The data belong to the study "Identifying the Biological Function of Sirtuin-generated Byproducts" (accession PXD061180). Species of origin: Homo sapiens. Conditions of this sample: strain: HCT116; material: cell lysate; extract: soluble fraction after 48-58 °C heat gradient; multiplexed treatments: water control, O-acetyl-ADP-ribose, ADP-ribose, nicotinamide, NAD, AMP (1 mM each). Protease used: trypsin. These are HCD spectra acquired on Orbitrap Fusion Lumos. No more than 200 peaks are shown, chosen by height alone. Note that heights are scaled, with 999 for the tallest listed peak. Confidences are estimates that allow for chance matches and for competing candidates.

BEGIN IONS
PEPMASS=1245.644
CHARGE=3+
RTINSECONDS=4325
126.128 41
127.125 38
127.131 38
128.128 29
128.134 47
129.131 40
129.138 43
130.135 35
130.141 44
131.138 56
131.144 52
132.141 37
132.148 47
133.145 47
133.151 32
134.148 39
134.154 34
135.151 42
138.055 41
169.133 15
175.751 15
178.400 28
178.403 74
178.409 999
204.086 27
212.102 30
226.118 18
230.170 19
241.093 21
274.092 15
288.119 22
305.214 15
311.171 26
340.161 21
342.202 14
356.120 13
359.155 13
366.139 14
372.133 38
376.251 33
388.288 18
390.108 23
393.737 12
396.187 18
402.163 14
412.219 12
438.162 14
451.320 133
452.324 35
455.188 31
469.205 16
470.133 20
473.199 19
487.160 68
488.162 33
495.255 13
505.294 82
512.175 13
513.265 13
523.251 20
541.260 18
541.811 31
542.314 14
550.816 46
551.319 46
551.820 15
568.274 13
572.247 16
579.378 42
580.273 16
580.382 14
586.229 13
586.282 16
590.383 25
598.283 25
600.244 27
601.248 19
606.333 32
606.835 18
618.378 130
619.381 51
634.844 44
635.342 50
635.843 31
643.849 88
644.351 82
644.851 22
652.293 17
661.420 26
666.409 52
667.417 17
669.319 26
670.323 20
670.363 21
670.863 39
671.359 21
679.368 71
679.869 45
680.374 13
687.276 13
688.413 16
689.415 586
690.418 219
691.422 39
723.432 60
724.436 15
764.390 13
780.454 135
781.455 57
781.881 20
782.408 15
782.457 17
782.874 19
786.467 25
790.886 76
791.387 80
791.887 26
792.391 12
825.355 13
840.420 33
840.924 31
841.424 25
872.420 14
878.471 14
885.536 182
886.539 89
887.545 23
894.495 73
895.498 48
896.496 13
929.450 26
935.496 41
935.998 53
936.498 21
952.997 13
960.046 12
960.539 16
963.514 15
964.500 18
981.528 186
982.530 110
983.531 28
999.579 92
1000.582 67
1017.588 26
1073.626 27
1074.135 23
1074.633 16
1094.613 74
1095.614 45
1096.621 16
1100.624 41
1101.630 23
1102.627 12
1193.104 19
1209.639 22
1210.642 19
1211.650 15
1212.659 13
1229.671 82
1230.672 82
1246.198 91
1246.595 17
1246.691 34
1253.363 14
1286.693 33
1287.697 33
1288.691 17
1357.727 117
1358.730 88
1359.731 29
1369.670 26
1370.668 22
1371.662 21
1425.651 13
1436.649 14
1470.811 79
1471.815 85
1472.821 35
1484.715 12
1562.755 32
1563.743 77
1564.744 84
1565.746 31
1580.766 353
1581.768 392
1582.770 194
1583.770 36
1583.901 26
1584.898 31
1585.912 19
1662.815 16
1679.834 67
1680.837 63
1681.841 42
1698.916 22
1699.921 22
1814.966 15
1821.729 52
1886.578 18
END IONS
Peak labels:
ion	m/z
y1	451.320
y2	579.378
y3	666.409
y4	723.432
y5	780.454
y6	894.495
y7	981.528
y8	1094.613
y9	1209.639
y10	1369.670
y12	1580.766
y12(2+)	790.886
y13	1679.834
y13(2+)	840.420
b1	376.251
b2	505.294
b3	618.378
b4	689.415
b5	786.467
b6	885.536
b7	999.579
b8	1100.624
b9	1229.671
b10	1286.693
b11	1357.727
b12	1470.811
b13	1583.901
b14	1698.916
y7-18	963.514
y7-17	964.500
y12-18	1562.755
y12-17	1563.743
y12-18(2+)	781.881
y13-17	1662.815
a3	590.383
a4	661.420
internal PN	212.102
internal TEG	288.119
internal PVN	311.171
internal LLD	342.202
internal TEGA	359.155
internal PNC(+57.02)	372.133
internal NC(+57.02)D	390.108
internal NTEG	402.163
internal PVNT	412.219
internal PNC(+57.02)D	487.160
internal PVNTE	541.260
internal PVNTEG	598.283
internal PNC(+57.02)DI	600.244
internal PNC(+57.02)DIS	687.276
tag ion	305.214
reporter	126.128
reporter	127.125
reporter	127.131
reporter	128.128
reporter	128.134
reporter	129.131
reporter	129.138
reporter	130.135
reporter	130.141
reporter	131.138
reporter	131.144
reporter	132.141
reporter	132.148
reporter	133.145
reporter	133.151
reporter	134.148
reporter	134.154
reporter	135.151
y1+i	452.324
internal PNC(+57.02)D+i	488.162
y2+i	580.382
internal PNC(+57.02)DI+i	601.248
b3+i	619.381
y3+i	667.417
b4+i	690.418
b4+2i	691.422
y4+i	724.436
y5+i	781.455
y5+2i	782.457
y12(2+)+i	791.387
y12(2+)+2i	791.887
y12(2+)+3i	792.391
y13(2+)+i	840.924
y13(2+)+2i	841.424
b6+i	886.539
b6+2i	887.545
y6+i	895.498
y6+2i	896.496
y7+i	982.530
y7+2i	983.531
b7+i	1000.582
y8+i	1095.614
y8+2i	1096.621
b8+i	1101.630
b8+2i	1102.627
y9+i	1210.642
y9+2i	1211.650
y9+3i	1212.659
b9+i	1230.672
b10+i	1287.697
b10+2i	1288.691
b11+i	1358.730
b11+2i	1359.731
y10+i	1370.668
y10+2i	1371.662
b12+i	1471.815
b12+2i	1472.821
y12-17+i	1564.744
y12-17+2i	1565.746
y12+i	1581.768
y12+2i	1582.770
y12+3i	1583.770
b13+i	1584.898
b13+2i	1585.912
y13+i	1680.837
y13+2i	1681.841
b14+i	1699.921
What it could be: {"(+304.21)-AELAPVNTEGALLDNGSVVPNC(+57.02)DISNGGSQK(+304.21)": "almost certain"}
Intensity explained: 69% | Backbone bonds with an ion: 26 of 30 | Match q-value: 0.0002 | Protein: Zinc finger CCHC domain-containing protein 8 (ZCCHC8, Q6NZY4) | Protein's organism: Homo sapiens | Order not fixed by the main ion series: N15-V18, P20-N21